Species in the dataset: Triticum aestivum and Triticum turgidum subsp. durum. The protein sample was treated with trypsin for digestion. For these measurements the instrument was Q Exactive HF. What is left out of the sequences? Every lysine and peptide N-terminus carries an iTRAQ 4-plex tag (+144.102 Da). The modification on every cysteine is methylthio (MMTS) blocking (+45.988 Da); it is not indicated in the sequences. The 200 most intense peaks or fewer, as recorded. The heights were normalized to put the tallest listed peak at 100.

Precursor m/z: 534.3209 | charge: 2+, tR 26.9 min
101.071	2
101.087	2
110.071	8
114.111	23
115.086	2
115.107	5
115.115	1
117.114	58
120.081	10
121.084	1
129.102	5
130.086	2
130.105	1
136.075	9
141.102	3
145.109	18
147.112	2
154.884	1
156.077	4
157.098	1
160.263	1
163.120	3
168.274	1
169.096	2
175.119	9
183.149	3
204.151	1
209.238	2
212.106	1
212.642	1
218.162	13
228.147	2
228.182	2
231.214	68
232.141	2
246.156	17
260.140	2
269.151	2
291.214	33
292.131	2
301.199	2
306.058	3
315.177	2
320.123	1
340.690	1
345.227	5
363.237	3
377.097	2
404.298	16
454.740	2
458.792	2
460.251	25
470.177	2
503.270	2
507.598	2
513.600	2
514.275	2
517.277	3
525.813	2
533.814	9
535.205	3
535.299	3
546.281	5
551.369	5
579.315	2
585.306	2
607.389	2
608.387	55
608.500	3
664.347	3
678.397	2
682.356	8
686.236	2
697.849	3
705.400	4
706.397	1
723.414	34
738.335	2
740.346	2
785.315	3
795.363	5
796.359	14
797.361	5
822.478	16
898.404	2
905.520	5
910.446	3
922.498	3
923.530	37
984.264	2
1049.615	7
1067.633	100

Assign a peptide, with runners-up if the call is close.
TVDGFLK
Estimated probability: 0.99

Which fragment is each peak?
1067.633 parent, 117.114 reporter ion, 608.387 y4, 723.414 y5, 291.214 y1, 460.251 b3, 114.111 reporter ion, 145.109 whole tag, 246.156 b1, 822.478 y6, 404.298 y2, 218.162 a1, 120.081 imm. F, 551.369 y3, 115.107 reporter ion, 345.227 b2, 705.400 y5-H2O, 517.277 b4, 664.347 b5, 320.123 int DGF, 115.115 reporter ion, 706.397 y5-H2O isotope, 121.084 imm. F isotope

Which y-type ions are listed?
y1, y2, y3, y4, y5 and y6.

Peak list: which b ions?
b1, b2, b3, b4 and b5.

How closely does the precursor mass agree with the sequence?
By calculation the m/z is 534.3206, which means an error of +0.6 ppm.